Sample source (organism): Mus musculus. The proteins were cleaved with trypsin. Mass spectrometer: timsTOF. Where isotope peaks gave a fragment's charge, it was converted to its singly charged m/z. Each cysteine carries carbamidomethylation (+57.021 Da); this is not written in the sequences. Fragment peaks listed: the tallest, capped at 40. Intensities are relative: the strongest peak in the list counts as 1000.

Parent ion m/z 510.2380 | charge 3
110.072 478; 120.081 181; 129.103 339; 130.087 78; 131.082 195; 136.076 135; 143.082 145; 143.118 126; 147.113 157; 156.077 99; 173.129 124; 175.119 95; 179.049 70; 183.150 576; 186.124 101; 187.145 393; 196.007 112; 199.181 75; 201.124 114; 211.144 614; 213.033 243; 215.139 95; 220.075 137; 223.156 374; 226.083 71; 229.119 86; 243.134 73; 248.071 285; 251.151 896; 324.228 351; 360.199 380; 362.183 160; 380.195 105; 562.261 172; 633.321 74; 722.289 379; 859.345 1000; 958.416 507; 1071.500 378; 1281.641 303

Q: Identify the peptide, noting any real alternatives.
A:
  SCPIIVHCSDGAGR (99%)

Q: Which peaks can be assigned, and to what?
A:
  110.07 immonium H
  175.12 y1
  183.15 internal PI-CO
  211.14 internal PI
  220.08 a2
  248.07 b2
  324.23 internal PII
  360.20 y4
  562.26 y6
  722.29 y7
  859.35 y8
  958.42 y9
  1071.50 y10
  1281.64 y12

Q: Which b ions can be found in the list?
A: b2.